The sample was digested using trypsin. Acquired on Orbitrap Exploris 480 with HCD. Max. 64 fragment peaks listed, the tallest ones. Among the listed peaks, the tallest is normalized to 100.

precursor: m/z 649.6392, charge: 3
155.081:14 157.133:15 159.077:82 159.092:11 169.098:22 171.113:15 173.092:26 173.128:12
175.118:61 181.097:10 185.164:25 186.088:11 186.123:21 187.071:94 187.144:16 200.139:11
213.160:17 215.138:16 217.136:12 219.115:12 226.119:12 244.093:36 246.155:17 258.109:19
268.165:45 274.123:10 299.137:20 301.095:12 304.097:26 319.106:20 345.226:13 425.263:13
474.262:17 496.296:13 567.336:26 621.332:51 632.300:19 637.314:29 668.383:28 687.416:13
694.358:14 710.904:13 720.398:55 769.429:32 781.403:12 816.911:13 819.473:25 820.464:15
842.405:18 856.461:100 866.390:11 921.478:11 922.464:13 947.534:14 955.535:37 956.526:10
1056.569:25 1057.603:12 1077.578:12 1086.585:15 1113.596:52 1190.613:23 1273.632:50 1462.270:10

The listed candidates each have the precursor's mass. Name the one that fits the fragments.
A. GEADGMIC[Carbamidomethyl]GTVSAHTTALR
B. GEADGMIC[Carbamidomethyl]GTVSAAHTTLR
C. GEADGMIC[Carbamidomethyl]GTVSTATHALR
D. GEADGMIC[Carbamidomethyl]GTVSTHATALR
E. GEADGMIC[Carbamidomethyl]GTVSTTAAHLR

Answer: E

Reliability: confident
Fragment assignments:
mz,ion
155.08,int. TA-H2O
159.08,a2+
173.09,int. TA
175.12,y1+
187.07,b2+
244.09,int. ADG
258.11,b3+
274.12,int. IC[Carbamidomethyl]
301.10,int. C[Carbamidomethyl]GT-H2O
304.10,int. DGM
319.11,int. C[Carbamidomethyl]GT
425.26,y3+
496.30,y4+
567.34,y5+
637.31,y12++
668.38,y6+
769.43,y7+
856.46,y8+
955.54,y9+
1056.57,y10+
1113.60,y11+
1273.63,y12+